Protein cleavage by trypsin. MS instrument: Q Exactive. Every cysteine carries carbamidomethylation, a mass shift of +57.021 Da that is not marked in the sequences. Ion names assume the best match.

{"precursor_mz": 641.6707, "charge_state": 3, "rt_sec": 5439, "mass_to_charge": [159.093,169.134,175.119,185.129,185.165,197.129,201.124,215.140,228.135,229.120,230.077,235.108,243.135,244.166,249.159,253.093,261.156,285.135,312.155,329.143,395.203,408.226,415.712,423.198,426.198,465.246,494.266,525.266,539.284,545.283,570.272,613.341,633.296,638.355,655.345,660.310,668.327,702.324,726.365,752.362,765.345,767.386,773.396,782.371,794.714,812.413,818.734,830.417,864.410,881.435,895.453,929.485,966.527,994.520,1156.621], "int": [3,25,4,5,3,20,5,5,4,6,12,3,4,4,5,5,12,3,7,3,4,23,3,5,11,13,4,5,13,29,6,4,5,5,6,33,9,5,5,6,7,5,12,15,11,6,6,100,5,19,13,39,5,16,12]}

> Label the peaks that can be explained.
261.156 y3; 408.226 y4; 545.283 y5; 660.310 y6; 773.396 y7; 830.417 y8; 415.712 y8^2+; 929.485 y9; 465.246 y9^2+; 1156.621 y12; 197.129 b2; 525.266 b5; 638.355 b6; 881.435 b9; 994.520 b10; 812.413 y8-H2O; 864.410 b9-NH3; 169.134 a2; 966.527 a10; 201.124 internal-ID-CO; 215.140 internal-LE-CO; 228.135 internal-NL; 229.120 internal-ID; 230.077 internal-DN; 243.135 internal-LE; 253.093 internal-DH; 285.135 internal-HF; 312.155 internal-PVD; 329.143 internal-VDN; 423.198 internal-GIDH; 426.198 internal-PVDN; 539.284 internal-PVDNL; 668.327 internal-PVDNLE

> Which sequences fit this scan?
VPVDNLEGGIVGIDHFGGK (near certain, 99%)